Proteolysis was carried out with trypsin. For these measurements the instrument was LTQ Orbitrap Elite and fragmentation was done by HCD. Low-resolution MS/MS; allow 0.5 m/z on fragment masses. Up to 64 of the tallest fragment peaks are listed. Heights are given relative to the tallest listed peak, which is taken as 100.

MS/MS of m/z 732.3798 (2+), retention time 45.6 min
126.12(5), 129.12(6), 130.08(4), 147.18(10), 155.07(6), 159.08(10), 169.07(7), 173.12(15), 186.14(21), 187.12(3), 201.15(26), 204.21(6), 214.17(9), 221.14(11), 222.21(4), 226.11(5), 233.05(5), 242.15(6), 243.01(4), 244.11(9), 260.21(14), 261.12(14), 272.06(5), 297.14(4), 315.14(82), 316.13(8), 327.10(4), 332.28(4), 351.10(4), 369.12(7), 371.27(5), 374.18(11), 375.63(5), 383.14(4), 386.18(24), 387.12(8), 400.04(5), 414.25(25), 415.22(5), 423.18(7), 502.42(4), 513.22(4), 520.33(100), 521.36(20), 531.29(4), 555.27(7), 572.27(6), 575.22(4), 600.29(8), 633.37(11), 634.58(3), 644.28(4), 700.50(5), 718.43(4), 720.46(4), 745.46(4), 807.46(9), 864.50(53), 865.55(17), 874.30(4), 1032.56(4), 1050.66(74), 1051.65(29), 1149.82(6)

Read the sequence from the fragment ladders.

Precursor neutral mass is 1462.745 Da (m/z 732.3798, charge state 2+).

y-ion series, C-terminus onward, starting at 19.018 (water plus a proton):
y1 147.18: +128.16 = K/Q
y2 260.21: +113.03 = L/I
y3 423.18: +162.97 = Y
y4 520.33: +97.15 = P
y5 633.37: +113.04 = L/I
y6 720.46: +87.09 = S
y7 807.46: +87.00 = S
y8 864.50: +57.04 = G
y9 1050.66: +186.16 = W
From the end of the y ladder to the whole peptide (MH+): 413.09 = residues left unassigned

Starting from a proton (1.007), the b series reads from the N-terminus:
b2 201.15: +200.14 = a gap consistent with A + E, or C + P, or L/I + S, or T + V
b3 315.14: +113.99 = N
b4 414.25: +99.11 = V
b5 600.29: +186.04 = W

What the steps support is (200.14 Da)NVWGSSLPYL(K/Q); they leave the rest open. Mass does not tell L from I, so L stands for either.

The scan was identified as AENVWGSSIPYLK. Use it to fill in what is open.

200.14 Da is AE, whose residues add up to 200.080.
Total: 1462.746 Da calculated, 1462.745 Da from the precursor.

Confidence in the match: almost certain, 99%
Ion assignments: y4 (520.33), b3 (315.14), y9 (1050.66), y8 (864.50), y9 M+1 (1051.65), b2 (201.15), b4 (414.25), a4 (386.18), y4 M+1 (521.36), y8 M+1 (865.55), a2 (173.12), y2 (260.21), y5 (633.37), y1 (147.18), W immonium (159.08), y7 (807.46), b5 (600.29), y3 (423.18), y1-H2O (129.12), a5 (572.27), y2-H2O (242.15), b4 M+1 (415.22), b3-H2O (297.14), y4-H2O (502.42), y9-H2O (1032.56), y6 (720.46)